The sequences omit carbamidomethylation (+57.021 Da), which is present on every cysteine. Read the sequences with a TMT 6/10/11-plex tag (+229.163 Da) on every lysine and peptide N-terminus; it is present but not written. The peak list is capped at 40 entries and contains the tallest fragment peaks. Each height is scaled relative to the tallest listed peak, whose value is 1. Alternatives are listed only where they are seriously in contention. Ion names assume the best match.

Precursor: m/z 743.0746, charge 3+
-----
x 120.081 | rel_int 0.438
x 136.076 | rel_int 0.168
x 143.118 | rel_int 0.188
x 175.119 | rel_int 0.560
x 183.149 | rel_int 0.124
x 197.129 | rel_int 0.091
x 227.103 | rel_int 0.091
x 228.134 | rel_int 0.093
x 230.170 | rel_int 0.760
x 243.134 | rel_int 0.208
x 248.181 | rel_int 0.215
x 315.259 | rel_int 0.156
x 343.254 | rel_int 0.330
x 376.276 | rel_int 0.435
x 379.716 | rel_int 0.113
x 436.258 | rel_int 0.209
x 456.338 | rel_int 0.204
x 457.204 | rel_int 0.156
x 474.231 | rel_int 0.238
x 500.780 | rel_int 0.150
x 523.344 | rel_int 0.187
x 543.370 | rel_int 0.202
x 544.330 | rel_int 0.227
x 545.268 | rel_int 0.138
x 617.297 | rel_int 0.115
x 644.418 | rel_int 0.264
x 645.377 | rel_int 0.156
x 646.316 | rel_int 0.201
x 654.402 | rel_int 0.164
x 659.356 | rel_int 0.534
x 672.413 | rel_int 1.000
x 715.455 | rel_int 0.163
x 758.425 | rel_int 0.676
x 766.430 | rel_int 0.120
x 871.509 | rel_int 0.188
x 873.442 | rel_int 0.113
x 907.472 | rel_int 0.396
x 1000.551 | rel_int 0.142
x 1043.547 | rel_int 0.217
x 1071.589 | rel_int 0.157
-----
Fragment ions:
175.119	y1
230.170	whole tag
457.204	y4-NH3
474.231	y4
544.330	b4
545.268	y5
646.316	y6
659.356	b5
758.425	b6
871.509	b7
873.442	y8
1000.551	b8
1043.547	y10
1071.589	b9
Matches:
  VGSADVLEALGLNLTAPSDR | 99%
Modifications: only the fixed ones | Formula: C93[13C]4H164N25[15N]O33 | Monoisotopic mass: 2226.2059 Da | Share of listed intensity explained: 42% | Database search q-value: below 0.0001 | Observed mass: 2226.202 Da | Order not fixed by the main ion series: V1-A4, G11-L12, N13-L14, P17-D19

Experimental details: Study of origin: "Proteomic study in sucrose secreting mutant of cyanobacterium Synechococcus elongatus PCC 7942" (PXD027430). The sample was sourced from Synechococcus elongatus PCC 7942 = FACHB-805. Proteomic analysis of a Synechococcus elongatus PCC 7942 strain engineered for inducible sucrose secretion, to see how sucrose export changes the proteome. Samples were TMT-labelled and pooled, so the single run holds several conditions mixed together. Recorded for this sample: strain: PCC 7942. The protein sample was treated with trypsin for digestion. Spectrometer: Q Exactive HF.